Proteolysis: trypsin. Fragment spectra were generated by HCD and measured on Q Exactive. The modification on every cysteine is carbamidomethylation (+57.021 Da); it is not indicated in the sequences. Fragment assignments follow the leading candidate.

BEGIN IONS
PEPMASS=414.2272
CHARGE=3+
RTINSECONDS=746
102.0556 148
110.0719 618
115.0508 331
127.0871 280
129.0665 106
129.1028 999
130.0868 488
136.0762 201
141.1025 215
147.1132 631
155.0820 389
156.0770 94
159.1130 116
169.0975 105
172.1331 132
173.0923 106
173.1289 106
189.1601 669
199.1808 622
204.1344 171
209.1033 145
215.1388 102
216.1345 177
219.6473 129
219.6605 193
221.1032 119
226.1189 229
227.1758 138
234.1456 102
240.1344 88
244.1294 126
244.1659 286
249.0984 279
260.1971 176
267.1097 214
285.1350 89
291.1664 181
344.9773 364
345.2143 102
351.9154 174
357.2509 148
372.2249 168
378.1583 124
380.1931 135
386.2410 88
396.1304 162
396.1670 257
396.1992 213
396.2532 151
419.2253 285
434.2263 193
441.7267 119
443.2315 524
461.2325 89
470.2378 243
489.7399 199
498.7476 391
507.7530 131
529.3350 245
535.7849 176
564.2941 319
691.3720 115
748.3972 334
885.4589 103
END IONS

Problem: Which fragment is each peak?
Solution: 147.1132 y1 +K, 234.1456 y2 +S, 291.1664 y3 +G, 419.2253 y5 +GA, 748.3972 y7 +SK(gg), 885.4589 y8 +H, 443.2315 y8^2+, 507.7530 y9^2+ +E, 564.2941 y10^2+ +L, 227.1758 b2 +LL, 129.1028 y1-18, 130.0868 y1-17, 216.1345 y2-18, 173.0923 y4-17^2+, 434.2263 y8-18^2+, 498.7476 y9-18^2+, 199.1808 a2, 380.1931 int(LEH), 102.0556 imm. E, 110.0719 imm. H

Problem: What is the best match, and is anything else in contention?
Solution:
* LLEHSK(gg)GAGSK - 0.99

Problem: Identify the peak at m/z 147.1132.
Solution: The signal at m/z 147.1132 corresponds to y1, namely the last residue (K), charge 1+.

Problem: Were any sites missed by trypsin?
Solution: Zero.

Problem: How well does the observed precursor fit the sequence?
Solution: Theory gives m/z 414.2263; the error is then +2.1 ppm.